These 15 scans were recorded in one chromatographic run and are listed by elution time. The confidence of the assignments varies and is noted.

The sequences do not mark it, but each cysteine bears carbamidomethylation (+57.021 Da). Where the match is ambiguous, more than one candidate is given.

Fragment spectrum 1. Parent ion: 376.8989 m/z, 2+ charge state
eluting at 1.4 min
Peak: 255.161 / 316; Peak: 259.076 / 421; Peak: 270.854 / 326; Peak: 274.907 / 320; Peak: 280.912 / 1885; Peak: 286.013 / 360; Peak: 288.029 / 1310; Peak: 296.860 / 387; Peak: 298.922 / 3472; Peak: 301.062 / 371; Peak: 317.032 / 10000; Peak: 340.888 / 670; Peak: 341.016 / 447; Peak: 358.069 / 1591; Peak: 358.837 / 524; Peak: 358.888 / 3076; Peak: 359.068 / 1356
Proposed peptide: no confident match

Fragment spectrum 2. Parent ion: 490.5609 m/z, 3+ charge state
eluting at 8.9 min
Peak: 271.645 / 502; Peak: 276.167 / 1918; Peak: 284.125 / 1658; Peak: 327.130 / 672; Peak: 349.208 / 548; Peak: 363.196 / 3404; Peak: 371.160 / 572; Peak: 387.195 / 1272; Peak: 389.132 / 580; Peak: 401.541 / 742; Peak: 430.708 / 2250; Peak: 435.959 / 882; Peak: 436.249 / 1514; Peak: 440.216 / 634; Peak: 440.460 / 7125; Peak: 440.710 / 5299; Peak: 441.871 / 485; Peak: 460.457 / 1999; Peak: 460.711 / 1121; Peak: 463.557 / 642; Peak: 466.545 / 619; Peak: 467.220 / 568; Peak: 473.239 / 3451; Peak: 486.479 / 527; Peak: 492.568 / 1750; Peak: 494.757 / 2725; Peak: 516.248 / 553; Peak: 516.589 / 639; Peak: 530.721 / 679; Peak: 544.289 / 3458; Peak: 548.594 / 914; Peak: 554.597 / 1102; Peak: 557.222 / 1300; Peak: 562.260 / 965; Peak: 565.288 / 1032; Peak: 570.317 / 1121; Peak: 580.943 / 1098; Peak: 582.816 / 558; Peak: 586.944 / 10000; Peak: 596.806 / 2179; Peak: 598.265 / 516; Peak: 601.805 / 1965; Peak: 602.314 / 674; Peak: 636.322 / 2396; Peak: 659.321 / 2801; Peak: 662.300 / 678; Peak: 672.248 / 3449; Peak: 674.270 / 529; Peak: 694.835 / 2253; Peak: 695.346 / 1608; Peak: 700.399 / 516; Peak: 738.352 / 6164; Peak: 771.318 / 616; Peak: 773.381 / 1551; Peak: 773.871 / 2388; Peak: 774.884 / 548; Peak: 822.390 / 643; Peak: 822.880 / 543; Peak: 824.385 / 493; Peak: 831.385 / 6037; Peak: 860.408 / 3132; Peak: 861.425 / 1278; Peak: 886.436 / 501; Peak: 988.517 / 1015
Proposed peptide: no peptide assigned

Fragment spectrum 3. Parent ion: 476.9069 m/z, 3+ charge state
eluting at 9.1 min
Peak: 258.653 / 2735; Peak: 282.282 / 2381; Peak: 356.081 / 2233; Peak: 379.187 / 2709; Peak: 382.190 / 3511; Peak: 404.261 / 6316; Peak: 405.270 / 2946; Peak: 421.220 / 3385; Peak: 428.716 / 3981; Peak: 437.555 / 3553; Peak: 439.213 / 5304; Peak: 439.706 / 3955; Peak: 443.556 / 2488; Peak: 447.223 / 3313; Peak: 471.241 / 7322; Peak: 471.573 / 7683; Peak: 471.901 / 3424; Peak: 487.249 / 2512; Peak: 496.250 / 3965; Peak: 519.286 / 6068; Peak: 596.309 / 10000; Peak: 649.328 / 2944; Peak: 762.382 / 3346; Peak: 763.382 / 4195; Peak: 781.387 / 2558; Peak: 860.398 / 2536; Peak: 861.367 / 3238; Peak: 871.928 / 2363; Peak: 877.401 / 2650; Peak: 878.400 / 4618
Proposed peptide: no peptide assigned

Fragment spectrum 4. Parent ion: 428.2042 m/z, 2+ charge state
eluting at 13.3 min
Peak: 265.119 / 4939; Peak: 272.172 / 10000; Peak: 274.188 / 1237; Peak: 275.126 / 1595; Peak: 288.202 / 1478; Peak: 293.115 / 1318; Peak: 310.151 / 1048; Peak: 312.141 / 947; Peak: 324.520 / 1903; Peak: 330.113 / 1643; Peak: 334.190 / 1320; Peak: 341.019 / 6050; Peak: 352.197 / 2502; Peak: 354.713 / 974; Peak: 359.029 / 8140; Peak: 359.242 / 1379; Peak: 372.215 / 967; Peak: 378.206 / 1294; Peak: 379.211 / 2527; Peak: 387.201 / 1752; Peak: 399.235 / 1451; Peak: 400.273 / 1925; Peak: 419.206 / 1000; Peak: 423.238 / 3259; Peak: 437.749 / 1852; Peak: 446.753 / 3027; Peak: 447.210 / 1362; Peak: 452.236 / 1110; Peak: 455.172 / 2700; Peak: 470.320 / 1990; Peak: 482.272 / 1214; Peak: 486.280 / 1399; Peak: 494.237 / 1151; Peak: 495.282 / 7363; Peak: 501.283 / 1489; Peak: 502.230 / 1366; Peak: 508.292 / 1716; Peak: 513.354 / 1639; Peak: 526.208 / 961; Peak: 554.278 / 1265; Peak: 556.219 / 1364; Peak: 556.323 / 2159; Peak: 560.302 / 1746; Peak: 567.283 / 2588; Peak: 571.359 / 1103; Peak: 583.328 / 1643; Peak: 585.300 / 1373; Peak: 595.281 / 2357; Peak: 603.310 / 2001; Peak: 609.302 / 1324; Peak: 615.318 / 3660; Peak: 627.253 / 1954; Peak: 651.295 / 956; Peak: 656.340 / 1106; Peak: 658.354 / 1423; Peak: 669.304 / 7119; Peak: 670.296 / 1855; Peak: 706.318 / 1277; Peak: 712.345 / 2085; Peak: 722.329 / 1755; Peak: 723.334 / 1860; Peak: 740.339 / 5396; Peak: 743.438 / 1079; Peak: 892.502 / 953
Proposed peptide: LTHAMDAP - 0.75
Assignments: [(352.197, "b3"), (423.238, "b4"), (554.278, "b5"), (669.304, "b6"), (740.339, "b7"), (334.190, "b3-18"), (651.295, "b6-18"), (722.329, "b7-18"), (712.345, "a7"), (419.206, "precursor-18^2+")]

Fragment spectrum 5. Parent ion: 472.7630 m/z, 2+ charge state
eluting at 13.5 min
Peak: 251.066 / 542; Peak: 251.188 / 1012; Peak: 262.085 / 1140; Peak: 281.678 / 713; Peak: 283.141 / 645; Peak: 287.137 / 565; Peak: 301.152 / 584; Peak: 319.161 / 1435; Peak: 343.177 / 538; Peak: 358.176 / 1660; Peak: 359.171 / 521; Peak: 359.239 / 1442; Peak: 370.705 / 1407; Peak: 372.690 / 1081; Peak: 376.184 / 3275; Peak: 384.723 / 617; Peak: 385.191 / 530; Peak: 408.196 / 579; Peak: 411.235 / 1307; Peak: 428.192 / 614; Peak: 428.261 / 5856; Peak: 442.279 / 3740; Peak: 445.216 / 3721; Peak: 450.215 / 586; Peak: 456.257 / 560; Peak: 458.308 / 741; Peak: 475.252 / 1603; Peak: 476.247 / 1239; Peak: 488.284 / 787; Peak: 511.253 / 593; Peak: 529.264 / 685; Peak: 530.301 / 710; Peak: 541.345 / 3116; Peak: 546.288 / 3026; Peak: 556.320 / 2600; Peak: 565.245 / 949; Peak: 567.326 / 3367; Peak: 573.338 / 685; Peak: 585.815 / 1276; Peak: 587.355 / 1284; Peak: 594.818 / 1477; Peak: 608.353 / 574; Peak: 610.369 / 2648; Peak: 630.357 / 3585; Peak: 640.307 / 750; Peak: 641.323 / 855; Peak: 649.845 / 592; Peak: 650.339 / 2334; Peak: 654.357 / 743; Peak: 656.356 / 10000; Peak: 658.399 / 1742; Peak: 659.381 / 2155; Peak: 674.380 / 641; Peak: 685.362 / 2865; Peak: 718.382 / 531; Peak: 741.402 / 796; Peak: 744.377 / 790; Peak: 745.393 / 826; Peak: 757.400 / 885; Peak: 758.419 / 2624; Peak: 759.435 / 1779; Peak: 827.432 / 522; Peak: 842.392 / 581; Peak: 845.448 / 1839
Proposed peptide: ASQAVELAR - 0.55
Assignments: [(359.239, "y3"), (488.284, "y4"), (587.355, "y5"), (658.399, "y6"), (287.137, "b3"), (358.176, "b4"), (384.723, "y7-18^2+")]

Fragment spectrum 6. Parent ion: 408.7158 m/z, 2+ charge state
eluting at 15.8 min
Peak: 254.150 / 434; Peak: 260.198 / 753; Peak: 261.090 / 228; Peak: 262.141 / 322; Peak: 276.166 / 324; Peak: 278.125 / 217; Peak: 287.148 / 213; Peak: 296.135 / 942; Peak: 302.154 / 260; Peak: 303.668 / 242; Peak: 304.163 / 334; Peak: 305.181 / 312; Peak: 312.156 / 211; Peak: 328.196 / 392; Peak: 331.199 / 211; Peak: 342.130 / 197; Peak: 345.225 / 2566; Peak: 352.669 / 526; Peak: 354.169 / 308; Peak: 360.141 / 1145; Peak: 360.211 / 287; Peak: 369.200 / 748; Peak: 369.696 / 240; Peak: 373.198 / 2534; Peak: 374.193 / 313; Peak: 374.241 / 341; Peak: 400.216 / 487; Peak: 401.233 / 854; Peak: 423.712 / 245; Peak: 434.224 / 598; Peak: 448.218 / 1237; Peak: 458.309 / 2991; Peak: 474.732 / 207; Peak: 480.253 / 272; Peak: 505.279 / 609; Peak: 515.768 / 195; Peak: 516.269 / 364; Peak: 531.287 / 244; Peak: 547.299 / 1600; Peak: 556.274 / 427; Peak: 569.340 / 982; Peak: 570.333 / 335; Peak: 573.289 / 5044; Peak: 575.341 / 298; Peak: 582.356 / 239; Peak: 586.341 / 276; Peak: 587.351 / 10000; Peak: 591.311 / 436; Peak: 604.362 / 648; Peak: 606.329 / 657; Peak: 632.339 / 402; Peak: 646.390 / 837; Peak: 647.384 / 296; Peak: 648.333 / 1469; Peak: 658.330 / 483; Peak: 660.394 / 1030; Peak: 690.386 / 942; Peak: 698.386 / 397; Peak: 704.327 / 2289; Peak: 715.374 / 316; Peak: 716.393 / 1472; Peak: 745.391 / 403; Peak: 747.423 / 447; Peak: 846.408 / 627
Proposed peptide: APTVWDK - 0.45
Assignments: [(262.141, "y2"), (448.218, "y3"), (648.333, "y5"), (745.391, "y6"), (373.198, "y6^2+")]

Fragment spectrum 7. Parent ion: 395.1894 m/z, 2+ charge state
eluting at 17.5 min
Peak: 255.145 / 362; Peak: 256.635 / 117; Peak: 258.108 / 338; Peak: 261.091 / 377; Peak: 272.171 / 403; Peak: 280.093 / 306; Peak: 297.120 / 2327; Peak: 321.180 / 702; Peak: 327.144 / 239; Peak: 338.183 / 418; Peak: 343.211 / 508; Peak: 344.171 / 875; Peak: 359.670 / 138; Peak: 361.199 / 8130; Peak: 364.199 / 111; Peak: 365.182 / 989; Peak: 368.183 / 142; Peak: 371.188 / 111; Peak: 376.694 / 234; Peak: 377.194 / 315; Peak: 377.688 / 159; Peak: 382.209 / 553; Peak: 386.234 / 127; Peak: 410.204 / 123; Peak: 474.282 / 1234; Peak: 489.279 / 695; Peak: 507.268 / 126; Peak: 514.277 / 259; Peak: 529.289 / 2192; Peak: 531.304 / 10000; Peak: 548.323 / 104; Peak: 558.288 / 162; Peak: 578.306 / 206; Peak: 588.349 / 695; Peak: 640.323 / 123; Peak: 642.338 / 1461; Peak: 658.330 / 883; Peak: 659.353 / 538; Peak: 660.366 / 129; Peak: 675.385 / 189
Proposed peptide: unassigned

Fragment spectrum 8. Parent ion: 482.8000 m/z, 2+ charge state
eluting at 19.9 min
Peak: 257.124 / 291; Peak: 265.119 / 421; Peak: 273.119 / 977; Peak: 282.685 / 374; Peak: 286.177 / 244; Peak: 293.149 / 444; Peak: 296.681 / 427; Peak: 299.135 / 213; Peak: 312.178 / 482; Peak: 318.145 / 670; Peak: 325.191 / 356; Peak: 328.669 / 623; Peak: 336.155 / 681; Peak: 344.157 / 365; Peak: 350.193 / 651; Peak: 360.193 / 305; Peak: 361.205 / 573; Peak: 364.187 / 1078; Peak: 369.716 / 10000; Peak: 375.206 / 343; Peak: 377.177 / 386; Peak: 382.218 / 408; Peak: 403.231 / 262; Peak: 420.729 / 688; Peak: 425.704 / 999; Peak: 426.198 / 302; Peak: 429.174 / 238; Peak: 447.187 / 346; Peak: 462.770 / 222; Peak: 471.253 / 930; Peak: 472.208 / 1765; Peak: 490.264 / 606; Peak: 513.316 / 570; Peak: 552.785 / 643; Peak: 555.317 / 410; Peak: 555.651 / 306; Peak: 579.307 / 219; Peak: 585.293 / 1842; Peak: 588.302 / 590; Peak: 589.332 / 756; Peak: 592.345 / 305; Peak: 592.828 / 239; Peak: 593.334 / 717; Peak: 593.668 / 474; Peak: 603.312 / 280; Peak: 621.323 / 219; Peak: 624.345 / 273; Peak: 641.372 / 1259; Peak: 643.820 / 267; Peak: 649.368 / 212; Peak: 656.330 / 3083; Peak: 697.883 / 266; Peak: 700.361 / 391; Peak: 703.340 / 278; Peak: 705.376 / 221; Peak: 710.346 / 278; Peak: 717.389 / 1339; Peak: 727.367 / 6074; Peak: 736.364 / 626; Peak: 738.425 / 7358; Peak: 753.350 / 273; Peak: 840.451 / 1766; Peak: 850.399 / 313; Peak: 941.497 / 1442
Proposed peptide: LLPQRPLGA - 0.45
Assignments: [(513.316, "y5"), (641.372, "y6"), (738.425, "y7"), (369.716, "y7^2+"), (624.345, "y6-17"), (361.205, "y7-17^2+"), (382.218, "int(PQR)")]
Further peaks fit a co-eluting peptide: SGQAYTIAALCHR (3+, m/z 483.24): b3 273.119, y2 312.178, b4 344.157, y3 472.208, y4 585.293, y5 656.330, y6 727.367, y7 840.451, y8 941.497

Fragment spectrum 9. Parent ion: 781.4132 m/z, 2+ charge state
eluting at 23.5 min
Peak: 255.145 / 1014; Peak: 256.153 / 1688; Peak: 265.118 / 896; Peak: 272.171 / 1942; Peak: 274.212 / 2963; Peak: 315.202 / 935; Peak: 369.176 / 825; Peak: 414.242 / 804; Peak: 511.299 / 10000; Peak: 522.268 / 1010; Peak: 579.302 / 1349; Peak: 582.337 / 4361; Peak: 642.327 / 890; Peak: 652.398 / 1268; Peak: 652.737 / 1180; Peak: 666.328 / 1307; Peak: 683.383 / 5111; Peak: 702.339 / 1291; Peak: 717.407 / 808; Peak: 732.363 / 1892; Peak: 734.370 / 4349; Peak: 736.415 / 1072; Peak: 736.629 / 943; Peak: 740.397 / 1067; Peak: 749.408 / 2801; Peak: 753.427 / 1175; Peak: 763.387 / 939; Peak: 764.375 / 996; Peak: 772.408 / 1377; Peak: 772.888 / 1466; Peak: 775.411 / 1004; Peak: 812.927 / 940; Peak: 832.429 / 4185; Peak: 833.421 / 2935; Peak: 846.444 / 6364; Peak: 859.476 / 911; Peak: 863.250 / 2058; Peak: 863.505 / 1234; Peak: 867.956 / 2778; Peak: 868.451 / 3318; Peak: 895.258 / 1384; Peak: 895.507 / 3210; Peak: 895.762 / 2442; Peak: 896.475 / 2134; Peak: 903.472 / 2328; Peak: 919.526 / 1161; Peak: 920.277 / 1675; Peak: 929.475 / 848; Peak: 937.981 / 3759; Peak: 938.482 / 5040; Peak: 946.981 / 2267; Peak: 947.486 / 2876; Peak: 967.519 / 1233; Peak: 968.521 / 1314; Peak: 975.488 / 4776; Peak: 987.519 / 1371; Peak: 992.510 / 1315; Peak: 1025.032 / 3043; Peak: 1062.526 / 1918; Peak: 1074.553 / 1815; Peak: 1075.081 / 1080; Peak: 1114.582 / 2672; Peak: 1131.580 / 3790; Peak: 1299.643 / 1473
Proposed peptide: no reliable match
A peptide near this m/z would explain some peaks: GQGPETTIVHHAAPAPVAASVGVEYTAPAAPR (4+, m/z 781.41): y2 272.171, y5 511.299, y6 582.337, y7 683.383, y8 846.444, y9 975.488, y10 1074.553, y11 1131.580, b13 1299.643

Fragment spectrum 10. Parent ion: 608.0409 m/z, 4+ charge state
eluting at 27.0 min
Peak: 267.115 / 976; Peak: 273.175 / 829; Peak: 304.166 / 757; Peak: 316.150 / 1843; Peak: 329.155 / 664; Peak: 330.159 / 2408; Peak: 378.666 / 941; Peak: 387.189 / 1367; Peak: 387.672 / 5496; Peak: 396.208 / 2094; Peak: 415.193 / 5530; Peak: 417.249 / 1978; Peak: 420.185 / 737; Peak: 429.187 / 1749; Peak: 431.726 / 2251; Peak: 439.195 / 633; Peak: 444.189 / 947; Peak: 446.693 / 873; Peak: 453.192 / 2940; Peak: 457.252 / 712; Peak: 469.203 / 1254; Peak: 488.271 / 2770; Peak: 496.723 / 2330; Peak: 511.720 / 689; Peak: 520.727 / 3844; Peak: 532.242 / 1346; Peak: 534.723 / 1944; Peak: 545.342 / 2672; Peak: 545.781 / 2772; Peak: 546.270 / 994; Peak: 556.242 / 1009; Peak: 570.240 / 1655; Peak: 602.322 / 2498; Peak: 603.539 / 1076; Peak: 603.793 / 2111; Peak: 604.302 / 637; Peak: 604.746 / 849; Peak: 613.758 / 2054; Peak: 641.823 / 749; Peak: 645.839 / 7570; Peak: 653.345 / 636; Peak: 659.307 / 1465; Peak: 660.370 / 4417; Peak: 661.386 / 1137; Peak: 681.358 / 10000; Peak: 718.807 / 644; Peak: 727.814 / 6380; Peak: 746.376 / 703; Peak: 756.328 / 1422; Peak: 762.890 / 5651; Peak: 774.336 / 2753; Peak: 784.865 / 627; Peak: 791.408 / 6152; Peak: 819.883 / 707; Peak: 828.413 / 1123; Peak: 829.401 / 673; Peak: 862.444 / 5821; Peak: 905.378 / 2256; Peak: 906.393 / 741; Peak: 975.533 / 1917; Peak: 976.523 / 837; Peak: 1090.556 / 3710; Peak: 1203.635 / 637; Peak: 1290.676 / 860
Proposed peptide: no reliable match

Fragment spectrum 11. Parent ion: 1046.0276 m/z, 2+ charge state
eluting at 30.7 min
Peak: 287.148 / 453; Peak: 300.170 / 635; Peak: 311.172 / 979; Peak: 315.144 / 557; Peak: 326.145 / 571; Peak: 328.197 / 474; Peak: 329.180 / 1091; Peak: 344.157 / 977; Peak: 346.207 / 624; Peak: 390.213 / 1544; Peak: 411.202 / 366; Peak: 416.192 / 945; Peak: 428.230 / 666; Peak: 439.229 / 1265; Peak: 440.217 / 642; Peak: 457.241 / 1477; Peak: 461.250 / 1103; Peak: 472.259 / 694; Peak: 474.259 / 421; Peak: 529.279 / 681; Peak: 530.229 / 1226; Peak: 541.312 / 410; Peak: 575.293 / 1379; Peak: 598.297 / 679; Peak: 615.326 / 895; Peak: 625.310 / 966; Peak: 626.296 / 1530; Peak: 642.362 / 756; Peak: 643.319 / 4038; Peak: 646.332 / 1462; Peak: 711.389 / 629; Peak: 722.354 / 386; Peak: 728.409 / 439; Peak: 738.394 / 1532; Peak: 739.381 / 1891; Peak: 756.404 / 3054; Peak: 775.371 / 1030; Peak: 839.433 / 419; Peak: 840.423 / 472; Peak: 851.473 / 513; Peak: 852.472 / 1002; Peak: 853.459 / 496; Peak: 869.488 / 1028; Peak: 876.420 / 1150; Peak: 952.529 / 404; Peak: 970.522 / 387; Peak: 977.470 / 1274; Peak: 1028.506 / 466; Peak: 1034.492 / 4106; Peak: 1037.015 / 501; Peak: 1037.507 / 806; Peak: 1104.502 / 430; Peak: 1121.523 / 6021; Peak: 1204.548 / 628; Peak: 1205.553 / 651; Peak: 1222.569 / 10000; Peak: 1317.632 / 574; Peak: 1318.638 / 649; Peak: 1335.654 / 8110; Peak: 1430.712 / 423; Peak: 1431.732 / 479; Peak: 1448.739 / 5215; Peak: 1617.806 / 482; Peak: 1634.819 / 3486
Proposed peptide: not identified

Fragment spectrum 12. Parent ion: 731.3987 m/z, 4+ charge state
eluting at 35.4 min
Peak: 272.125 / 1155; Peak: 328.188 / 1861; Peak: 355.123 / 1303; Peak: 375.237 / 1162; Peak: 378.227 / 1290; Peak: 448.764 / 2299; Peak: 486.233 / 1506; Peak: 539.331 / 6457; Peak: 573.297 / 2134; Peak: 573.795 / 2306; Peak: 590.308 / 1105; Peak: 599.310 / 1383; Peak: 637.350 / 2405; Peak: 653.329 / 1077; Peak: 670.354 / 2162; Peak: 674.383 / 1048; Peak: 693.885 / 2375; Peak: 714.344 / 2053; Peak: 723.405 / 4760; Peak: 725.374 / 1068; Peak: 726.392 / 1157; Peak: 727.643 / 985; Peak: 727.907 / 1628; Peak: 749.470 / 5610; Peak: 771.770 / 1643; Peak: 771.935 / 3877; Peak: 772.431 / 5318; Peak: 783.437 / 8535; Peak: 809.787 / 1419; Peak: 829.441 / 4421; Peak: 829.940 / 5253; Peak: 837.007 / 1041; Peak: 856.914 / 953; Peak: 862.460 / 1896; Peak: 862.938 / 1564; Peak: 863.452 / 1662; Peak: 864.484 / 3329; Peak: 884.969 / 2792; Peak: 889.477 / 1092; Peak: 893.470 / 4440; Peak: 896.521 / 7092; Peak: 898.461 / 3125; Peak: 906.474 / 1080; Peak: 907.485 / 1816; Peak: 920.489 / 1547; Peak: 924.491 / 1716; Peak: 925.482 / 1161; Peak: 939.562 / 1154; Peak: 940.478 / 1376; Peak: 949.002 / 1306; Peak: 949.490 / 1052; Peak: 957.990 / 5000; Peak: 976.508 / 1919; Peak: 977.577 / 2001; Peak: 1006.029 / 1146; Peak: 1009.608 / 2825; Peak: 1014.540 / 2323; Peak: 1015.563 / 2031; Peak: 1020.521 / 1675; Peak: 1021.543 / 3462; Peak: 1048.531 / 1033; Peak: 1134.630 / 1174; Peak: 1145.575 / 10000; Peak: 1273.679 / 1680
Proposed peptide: no confident match

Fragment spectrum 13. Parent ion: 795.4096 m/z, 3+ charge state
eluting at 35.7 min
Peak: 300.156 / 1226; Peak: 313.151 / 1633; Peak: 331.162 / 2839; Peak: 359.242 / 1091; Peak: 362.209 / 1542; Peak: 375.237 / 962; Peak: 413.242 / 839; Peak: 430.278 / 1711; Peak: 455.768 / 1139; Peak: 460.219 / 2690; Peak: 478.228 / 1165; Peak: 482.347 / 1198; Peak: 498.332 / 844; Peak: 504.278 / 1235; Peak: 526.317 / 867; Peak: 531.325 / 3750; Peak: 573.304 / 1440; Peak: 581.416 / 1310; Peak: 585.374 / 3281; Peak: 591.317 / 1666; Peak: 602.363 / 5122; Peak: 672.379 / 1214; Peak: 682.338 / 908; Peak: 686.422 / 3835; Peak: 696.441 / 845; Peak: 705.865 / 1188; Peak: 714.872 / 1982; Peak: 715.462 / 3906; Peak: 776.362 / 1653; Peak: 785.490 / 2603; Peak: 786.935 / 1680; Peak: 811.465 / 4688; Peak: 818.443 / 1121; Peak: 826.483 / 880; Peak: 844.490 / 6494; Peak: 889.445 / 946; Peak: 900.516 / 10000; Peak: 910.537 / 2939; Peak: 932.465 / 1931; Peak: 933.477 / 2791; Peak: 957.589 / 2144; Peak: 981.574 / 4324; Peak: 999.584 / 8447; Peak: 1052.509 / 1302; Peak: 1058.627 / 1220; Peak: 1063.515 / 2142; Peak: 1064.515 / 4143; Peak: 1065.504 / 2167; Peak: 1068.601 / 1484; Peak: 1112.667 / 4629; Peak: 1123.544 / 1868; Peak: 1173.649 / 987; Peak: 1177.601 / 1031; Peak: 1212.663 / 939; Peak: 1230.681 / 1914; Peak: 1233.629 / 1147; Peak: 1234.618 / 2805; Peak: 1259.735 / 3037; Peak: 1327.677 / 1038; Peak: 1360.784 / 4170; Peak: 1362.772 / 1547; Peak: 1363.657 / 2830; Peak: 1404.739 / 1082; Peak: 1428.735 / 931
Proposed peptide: unidentified
A peptide near this m/z would explain some peaks: RVLIVDDVASSGDTLELATALAR (3+, m/z 795.77): y3 359.242, y4 430.278, b4 482.347, y5 531.325, b5 581.416, y6 602.363, b6 696.441, b7 811.465, y8 844.490, b8 910.537, b9 981.574, y10 1058.627, b10 1068.601, y11 1173.649, b12 1212.663, b13 1327.677, y14 1404.739, b14 1428.735

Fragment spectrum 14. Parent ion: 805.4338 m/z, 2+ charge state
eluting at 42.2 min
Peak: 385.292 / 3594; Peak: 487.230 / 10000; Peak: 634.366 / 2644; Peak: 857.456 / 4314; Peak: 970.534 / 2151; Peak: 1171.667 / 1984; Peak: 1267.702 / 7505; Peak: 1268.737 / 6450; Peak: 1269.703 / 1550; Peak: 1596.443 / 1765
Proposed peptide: DNLPSLLTAFYLSR - 0.60
Assignments: [(857.456, "y7"), (970.534, "y8"), (1267.702, "y11"), (634.366, "y11^2+")]

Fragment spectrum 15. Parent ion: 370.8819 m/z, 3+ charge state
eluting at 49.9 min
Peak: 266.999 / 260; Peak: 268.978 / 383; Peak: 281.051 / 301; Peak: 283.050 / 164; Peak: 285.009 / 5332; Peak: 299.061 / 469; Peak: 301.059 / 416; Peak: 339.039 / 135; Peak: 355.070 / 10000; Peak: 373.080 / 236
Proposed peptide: none found

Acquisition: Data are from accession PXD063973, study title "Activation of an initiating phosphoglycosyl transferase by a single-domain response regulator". The sample was taken from Myxococcus xanthus DK 1622. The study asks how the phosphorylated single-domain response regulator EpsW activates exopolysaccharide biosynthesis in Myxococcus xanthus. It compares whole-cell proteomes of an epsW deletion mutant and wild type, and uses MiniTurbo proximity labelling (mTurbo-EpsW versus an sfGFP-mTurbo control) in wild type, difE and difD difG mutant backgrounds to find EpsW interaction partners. Protease for the digest: trypsin. The measurements used Orbitrap Exploris 480 as the mass spectrometer and HCD for fragmentation.